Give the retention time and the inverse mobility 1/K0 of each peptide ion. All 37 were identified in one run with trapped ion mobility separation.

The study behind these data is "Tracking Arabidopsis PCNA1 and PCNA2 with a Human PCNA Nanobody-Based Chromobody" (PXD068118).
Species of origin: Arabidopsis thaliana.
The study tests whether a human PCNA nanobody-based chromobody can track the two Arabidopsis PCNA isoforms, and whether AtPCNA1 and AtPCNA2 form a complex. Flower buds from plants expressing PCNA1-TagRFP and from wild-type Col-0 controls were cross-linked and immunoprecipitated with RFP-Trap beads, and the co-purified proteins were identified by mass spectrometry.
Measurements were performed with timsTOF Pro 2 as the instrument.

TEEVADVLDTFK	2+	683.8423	60.7	0.990
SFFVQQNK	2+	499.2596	25.7	0.835
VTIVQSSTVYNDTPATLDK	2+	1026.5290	41.2	1.197
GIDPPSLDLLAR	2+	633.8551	64.9	0.946
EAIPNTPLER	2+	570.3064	28.0	0.857
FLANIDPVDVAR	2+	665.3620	56.6	0.942
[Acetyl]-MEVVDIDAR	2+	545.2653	55.1	0.888
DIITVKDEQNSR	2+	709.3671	18.3	1.015
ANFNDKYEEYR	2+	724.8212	16.4	0.990
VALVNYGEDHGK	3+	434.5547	20.2	0.760
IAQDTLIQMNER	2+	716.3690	35.4	1.012
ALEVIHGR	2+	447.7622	19.4	0.807
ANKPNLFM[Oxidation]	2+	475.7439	25.5	0.797
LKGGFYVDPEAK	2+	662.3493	28.3	0.990
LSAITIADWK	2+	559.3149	55.9	0.881
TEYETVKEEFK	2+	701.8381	21.5	0.995
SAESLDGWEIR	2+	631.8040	44.4	0.923
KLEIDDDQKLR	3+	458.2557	17.8	0.791
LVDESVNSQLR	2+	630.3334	21.9	0.911
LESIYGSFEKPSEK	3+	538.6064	33.1	0.848
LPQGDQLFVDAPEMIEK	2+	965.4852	66.9	1.167
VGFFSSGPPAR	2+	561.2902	38.3	0.845
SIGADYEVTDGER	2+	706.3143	22.2	0.950
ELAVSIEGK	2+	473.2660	28.2	0.821
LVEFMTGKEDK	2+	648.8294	27.5	0.972
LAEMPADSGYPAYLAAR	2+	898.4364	49.3	1.109
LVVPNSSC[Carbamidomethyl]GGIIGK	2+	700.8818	37.5	0.988
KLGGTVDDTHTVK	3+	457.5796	12.6	0.773
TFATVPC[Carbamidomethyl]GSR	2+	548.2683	20.0	0.840
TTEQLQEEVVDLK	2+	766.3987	42.5	1.038
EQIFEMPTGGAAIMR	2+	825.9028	62.0	1.061
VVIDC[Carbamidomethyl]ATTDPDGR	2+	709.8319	20.4	0.975
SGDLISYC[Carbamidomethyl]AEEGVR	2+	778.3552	35.2	1.021
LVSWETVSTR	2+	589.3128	36.8	0.892
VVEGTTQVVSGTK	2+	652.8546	15.9	0.929
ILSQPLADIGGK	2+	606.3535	43.0	0.928
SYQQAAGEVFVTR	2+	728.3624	33.7	0.985